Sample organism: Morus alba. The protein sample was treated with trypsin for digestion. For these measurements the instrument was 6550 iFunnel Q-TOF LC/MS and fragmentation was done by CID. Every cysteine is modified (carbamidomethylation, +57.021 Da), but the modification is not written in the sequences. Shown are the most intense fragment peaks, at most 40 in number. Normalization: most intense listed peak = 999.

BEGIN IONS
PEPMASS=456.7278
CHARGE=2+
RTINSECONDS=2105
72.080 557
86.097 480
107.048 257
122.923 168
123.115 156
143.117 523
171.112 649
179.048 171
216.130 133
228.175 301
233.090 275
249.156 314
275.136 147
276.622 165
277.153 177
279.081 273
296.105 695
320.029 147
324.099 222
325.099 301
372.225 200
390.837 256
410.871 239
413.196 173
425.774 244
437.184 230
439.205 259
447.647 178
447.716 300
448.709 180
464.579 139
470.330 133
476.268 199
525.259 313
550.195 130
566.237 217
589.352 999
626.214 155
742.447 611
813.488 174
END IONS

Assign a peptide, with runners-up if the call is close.
CYIELSK
Assignment confidence: 90%
Runners-up: none found

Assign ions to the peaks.
86.097 (imm L/I); 216.130 (y2-H2O); 296.105 (a2); 324.099 (b2); 437.184 (b3); 447.716 (parent-H2O^2); 476.268 (y4); 589.352 (y5)

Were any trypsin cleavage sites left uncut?
No missed cleavages.

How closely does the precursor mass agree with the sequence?
The theoretical m/z is 456.7284, which gives an error of -1.3 ppm.

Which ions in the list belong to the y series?
y4 and y5.

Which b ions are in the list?
b2 and b3.